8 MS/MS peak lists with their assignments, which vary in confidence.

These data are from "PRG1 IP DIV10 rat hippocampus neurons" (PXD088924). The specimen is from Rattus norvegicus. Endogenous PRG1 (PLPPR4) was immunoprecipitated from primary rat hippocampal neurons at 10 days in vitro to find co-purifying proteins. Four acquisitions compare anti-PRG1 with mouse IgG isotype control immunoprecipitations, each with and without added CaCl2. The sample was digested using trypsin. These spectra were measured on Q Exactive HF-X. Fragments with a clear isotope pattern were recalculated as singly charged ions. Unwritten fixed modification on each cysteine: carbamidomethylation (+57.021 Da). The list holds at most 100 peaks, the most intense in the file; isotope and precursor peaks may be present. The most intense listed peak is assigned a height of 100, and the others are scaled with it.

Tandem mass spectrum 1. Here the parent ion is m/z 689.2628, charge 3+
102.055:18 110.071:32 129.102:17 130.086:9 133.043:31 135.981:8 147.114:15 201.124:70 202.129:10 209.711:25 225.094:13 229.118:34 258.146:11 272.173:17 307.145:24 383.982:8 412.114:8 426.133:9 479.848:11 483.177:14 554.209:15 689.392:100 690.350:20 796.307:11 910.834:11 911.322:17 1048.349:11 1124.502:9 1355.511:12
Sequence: VECGAGHFCHDNQSCCK (probable, 90%)
Backbone bonds with an ion: 7 of 16 | Residues whose order the peaks leave open: V1-E2, C3-H7, F8-H10, N12-Q13, S14-C15
Peaks accounted for:
| m/z | ion |
|---|---|
| 201.12 | a2 |
| 229.12 | b2 |
| 110.07 | immonium H |
| 133.04 | immonium C(cam) |
| 307.15 | y2 |
| 102.06 | immonium E |
| 129.10 | y1-H2O |
| 911.32 | y7 |
| 147.11 | y1 |
| 554.21 | y4 |
| 1355.51 | y10 |
| 910.83 | y15-NH3(2+) |
| 796.31 | y6 |
| 202.13 | a2 iso1 |
| 130.09 | y1-NH3 |

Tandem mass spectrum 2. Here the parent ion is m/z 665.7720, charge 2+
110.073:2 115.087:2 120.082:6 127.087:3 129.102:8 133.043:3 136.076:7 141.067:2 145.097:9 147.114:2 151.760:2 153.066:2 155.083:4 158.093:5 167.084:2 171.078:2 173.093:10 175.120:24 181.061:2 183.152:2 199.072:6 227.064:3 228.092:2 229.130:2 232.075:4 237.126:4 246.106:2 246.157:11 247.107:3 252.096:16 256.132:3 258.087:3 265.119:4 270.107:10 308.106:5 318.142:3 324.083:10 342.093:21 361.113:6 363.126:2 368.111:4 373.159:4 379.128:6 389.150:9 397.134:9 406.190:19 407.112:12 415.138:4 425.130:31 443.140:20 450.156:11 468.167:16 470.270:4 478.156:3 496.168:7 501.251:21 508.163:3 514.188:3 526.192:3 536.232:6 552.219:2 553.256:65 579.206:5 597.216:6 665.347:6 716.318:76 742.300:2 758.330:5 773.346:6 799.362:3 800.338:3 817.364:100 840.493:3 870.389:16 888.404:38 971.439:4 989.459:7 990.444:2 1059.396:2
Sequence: N(-nh3)EDTATYFCAR (likely, 70%)
Peaks accounted for:
| m/z | ion |
|---|---|
| 817.36 | y6 |
| 716.32 | y5 |
| 553.26 | y4 |
| 888.40 | y7 |
| 425.13 | b4-H2O |
| 175.12 | y1 |
| 342.09 | b3 |
| 443.14 | b4 |
| 406.19 | y3 |
| 870.39 | y7-H2O |
| 246.16 | y2 |
| 324.08 | b3-H2O |
| 173.09 | int(TA) |
| 145.10 | int(TA-CO) |
| 136.08 | immonium Y |
| 496.17 | b5-H2O |
| 989.46 | y8 |
| 120.08 | immonium F |
| 199.07 | a2 |
| 597.22 | b6-H2O |
| 536.23 | y4-NH3 |
| 308.11 | int(FC) |
| 158.09 | y1-NH3 |
| 232.08 | int(CA) |
| 971.44 | y8-H2O |
| 265.12 | int(TY) |
| 155.08 | int(TA-H2O) |
| 800.34 | y6-NH3 |
| 799.36 | y6-H2O |
| 133.04 | immonium C(cam) |
| 227.06 | b2 |
| 247.11 | int(TY-H2O) |
| 229.13 | y2-NH3 |

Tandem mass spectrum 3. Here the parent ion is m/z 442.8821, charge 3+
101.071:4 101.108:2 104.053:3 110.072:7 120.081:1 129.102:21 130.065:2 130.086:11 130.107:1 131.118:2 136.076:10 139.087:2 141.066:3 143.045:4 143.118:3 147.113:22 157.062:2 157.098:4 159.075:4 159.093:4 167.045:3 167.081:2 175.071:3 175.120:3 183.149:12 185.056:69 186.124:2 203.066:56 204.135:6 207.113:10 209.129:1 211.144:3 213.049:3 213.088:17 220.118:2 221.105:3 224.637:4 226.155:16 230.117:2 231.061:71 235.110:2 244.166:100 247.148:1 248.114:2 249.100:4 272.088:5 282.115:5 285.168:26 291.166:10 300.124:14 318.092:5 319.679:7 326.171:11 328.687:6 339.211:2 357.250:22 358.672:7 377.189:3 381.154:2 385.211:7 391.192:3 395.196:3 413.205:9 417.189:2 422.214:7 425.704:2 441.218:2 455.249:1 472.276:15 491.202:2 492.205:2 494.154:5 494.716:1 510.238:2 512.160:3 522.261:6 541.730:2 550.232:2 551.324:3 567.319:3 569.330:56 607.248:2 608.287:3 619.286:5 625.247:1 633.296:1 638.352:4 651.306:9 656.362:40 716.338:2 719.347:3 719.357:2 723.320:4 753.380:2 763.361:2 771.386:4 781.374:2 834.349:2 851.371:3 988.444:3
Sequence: PIQHQDWMSGK (probable, 90%)
Backbone bonds with an ion: 9 of 10 | Residues whose order the peaks leave open: P1-I2
Peaks accounted for:
| m/z | ion |
|---|---|
| 147.11 | y1 |
| 129.10 | y1-H2O |
| 183.15 | a2 |
| 130.09 | y1-NH3 |
| 291.17 | y3 |
| 110.07 | immonium H |
| 422.21 | y4 |
| 204.14 | y2 |
| 101.07 | immonium Q |
| 159.09 | immonium W |
| 723.32 | y6 |
| 211.14 | b2 |
| 608.29 | y5 |
| 104.05 | immonium M |
| 851.37 | y7 |
| 719.35 | b6 |
| 988.44 | y8 |
| 186.12 | y2-H2O |
| 101.11 | immonium K |
| 834.35 | y7-NH3 |
| 417.19 | y7-H2O(2+) |
| 230.12 | b4-NH3(2+) |
| 550.23 | y9-NH3(2+) |
| 494.72 | y8(2+) |
| 130.11 | y1-H2O iso1 |

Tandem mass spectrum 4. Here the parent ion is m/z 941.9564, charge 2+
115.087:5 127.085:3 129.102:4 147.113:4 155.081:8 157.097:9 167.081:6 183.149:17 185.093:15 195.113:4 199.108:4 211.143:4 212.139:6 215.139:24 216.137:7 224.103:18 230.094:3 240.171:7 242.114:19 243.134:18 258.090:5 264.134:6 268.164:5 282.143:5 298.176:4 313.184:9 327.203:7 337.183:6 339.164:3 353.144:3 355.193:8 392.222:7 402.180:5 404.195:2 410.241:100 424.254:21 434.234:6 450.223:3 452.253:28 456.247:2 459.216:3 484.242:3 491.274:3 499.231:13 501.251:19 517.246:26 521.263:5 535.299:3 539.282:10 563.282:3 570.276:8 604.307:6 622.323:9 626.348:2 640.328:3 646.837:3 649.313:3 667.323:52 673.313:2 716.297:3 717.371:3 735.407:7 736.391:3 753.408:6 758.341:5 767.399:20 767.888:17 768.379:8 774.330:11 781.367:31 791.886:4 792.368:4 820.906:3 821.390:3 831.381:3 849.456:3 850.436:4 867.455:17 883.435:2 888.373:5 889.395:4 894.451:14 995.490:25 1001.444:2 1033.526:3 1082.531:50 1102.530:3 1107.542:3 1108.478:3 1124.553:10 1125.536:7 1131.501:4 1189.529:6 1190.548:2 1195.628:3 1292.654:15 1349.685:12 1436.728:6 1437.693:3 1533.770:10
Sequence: LEPSGPISTINPCP(ox)PCK (unlikely, 20%); LEPSGPISTINP(ox)CPPCK (unlikely, 10%); LEPSGPISTINPCPP(ox)CK (unlikely, 5%)
Peaks accounted for for the leading candidate:
| m/z | ion |
|---|---|
| 517.25 | y4 |
| 215.14 | a2 |
| 243.13 | b2 |
| 499.23 | y4-H2O |
| 774.33 | y6 |
| 1189.53 | y10 |
| 888.37 | y7 |
| 129.10 | y1-H2O |
| 147.11 | y1 |
| 484.24 | b5 |
| 563.28 | b6-H2O |
| 1001.44 | y8 |
| 404.20 | y3 |
| 456.25 | a5 |

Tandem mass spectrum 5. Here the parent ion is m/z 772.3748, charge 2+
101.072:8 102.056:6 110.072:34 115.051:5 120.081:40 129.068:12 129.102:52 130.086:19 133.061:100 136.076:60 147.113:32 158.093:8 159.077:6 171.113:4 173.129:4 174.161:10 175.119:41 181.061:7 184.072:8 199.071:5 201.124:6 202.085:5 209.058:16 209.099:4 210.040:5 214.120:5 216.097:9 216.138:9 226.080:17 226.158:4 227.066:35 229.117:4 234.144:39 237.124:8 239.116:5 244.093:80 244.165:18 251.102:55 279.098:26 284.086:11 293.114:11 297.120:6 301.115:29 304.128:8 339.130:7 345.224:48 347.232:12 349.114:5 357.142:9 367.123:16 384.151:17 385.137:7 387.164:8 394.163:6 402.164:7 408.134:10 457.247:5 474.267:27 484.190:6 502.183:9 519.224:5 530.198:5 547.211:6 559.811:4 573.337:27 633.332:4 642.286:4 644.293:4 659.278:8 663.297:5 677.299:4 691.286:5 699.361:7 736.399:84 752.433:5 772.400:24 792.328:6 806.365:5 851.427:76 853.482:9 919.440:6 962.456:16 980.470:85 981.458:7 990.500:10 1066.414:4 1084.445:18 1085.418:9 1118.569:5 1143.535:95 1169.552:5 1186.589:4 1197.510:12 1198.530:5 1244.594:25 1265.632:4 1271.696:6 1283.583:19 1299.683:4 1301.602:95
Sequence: DYFGAHTYELLSK (likely, 80%)
Peaks accounted for:
| m/z | ion |
|---|---|
| 136.08 | immonium Y |
| 251.10 | a2 |
| 129.10 | y1-H2O |
| 120.08 | immonium F |
| 234.14 | y2 |
| 110.07 | immonium H |
| 147.11 | y1 |
| 279.10 | b2 |
| 130.09 | y1-NH3 |
| 1084.45 | b9 |
| 1197.51 | b10 |
| 347.23 | y3 |
| 216.14 | y2-H2O |
| 853.48 | y7 |
| 792.33 | b7 |
| 102.06 | immonium E |
| 394.16 | int(TYE) |
| 1118.57 | y10 |
| 691.29 | b6 |
| 752.43 | y6 |
| 633.33 | y11(2+) |
| 1265.63 | y11 |
| 1066.41 | b9-H2O |

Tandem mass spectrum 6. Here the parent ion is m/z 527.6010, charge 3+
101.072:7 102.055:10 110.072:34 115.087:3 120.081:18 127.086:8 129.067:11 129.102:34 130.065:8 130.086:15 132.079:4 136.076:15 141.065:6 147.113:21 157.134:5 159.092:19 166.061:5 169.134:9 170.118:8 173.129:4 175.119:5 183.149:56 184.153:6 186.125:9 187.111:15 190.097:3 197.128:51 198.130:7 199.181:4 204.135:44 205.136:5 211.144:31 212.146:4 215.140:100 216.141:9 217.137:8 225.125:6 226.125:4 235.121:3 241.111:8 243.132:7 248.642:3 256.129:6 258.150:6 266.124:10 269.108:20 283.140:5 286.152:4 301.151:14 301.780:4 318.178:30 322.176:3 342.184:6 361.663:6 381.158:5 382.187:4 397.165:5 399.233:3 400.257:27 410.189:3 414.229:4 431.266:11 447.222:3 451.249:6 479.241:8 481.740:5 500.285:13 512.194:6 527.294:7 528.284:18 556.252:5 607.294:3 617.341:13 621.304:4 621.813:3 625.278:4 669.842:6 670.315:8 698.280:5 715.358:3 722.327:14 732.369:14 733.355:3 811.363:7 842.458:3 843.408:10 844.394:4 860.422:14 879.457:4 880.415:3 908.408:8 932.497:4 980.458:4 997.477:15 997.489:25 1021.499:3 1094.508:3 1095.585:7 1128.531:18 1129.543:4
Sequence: ELPIMHQDWLNGK (confident, 99%)
Backbone bonds with an ion: 11 of 12 | Residues whose order the peaks leave open: E1-L2
Peaks accounted for:
| m/z | ion |
|---|---|
| 215.14 | a2 |
| 183.15 | int(LP-CO) |
| 204.14 | y2 |
| 110.07 | immonium H |
| 129.10 | y1-H2O |
| 211.14 | int(LP) |
| 318.18 | y3 |
| 997.49 | y8 |
| 147.11 | y1 |
| 269.11 | int(MH) |
| 159.09 | immonium W |
| 1128.53 | y9 |
| 130.09 | y1-NH3 |
| 187.11 | y2-NH3 |
| 301.15 | y3-NH3 |
| 722.33 | int(PIMHQD) |
| 860.42 | y7 |
| 732.37 | y6 |
| 617.34 | y5 |
| 431.27 | y4 |
| 266.12 | int(HQ) |
| 102.06 | a1 |
| 843.41 | y7-NH3 |
| 216.14 | a2 iso1 |
| 186.13 | y2-H2O |
| 241.11 | int(MH-CO) |
| 479.24 | int(PIMH) |
| 243.13 | b2 |
| 101.07 | immonium Q |
| 184.15 | int(LP-CO) iso1 |
| 342.18 | int(PIM) |
| 225.13 | b2-H2O |
| 512.19 | int(MHQD) |
| 669.84 | y11(2+) |
| 205.14 | y2 iso1 |
| 556.25 | y9-NH3(2+) |
| 397.17 | int(MHQ) |
| 980.46 | y8-NH3 |
| 1129.54 | y9 iso1 |
| 621.30 | y10(2+) |
| 212.15 | int(LP) iso1 |
| 322.18 | b3-H2O |

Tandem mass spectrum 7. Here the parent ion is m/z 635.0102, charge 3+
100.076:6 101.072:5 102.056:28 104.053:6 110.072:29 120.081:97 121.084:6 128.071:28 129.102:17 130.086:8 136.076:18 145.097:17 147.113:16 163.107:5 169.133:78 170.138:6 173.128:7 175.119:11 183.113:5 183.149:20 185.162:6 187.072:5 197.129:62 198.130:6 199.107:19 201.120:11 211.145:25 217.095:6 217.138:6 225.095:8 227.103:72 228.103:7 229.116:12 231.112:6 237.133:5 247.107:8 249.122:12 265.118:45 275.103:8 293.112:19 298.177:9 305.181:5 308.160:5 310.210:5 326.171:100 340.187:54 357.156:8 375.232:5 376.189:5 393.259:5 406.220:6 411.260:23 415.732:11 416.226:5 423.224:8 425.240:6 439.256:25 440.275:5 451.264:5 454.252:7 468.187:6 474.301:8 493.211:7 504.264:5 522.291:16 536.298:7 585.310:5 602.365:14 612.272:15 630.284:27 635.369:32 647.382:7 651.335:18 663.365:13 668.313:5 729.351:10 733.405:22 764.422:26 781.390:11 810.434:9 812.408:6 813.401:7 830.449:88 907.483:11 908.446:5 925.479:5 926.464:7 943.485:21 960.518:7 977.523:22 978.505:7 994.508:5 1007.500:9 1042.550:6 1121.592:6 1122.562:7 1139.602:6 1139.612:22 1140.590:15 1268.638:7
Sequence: LPEVPVEPVLTVH(ox)SENK (likely, 70%)
Peaks accounted for:
| m/z | ion |
|---|---|
| 326.17 | int(PEV) |
| 340.19 | b3 |
| 110.07 | immonium H |
| 102.06 | immonium E |
| 630.28 | y5 |
| 764.42 | b7 |
| 439.26 | b4 |
| 211.15 | b2 |
| 411.26 | a4 |
| 943.49 | y8 |
| 183.15 | a2 |
| 651.34 | int(PEVPVE) |
| 129.10 | y1-H2O |
| 522.29 | int(PEVPV) |
| 147.11 | y1 |
| 612.27 | y5-H2O |
| 729.35 | y6 |
| 423.22 | int(PEVP) |
| 130.09 | y1-NH3 |
| 1268.64 | y11 |
| 926.46 | y8-NH3 |
| 1122.56 | y10-NH3 |
| 1139.60 | y10 |
| 1121.59 | y10-H2O |
| 425.24 | int(EVPV) |
| 1042.55 | y9 |
| 310.21 | int(PVL) |
| 925.48 | y8-H2O |
| 308.16 | int(PEV-H2O) |

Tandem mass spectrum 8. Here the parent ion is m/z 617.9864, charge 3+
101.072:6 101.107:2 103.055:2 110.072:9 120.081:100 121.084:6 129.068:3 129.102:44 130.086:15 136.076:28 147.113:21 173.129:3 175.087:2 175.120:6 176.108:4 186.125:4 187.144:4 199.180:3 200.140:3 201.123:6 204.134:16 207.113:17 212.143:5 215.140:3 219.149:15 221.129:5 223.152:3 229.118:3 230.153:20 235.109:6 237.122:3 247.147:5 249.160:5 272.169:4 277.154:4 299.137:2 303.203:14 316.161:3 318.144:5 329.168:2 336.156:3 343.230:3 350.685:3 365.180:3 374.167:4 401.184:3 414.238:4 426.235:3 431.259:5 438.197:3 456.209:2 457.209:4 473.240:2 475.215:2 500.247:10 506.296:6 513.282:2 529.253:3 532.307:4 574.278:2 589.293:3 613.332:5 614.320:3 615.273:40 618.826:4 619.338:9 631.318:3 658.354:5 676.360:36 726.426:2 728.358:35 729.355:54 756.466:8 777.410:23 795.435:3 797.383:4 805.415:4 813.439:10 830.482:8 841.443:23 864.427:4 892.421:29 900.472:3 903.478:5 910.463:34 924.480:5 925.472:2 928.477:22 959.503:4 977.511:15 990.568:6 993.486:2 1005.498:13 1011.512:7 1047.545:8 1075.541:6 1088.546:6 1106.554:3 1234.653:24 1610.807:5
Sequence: DERVN(deam)LLSFTGSTQVGK (confident, 99%)
Backbone bonds with an ion: 12 of 16 | Residues whose order the peaks leave open: D1-V4, G11-S12
Peaks accounted for:
| m/z | ion |
|---|---|
| 120.08 | immonium F |
| 129.10 | y1-H2O |
| 615.27 | b5 |
| 676.36 | y7 |
| 728.36 | b6 |
| 910.46 | b8-H2O |
| 777.41 | y8 |
| 841.44 | b7 |
| 928.48 | b8 |
| 147.11 | y1 |
| 207.11 | int(SF-CO) |
| 204.13 | y2 |
| 130.09 | y1-NH3 |
| 303.20 | y3 |
| 500.25 | b4 |
| 1047.55 | a9 |
| 1011.51 | y10 |
| 121.08 | immonium F iso1 |
| 1075.54 | b9 |
| 101.07 | immonium Q |
| 235.11 | int(SF) |
| 201.12 | int(LS) |
| 658.35 | y7-H2O |
| 431.26 | y4 |
| 924.48 | y9 |
| 318.14 | int(SFT-H2O) |
| 532.31 | y5 |
| 374.17 | int(GSTQ) |
| 414.24 | y4-NH3 |
| 186.13 | y2-H2O |
| 173.13 | int(LS-CO) |
| 229.12 | int(N(deam)L) |
| 336.16 | int(SFT) |
| 795.44 | y15-H2O(2+) |
| 101.11 | immonium K |
| 299.14 | b5-H2O(2+) |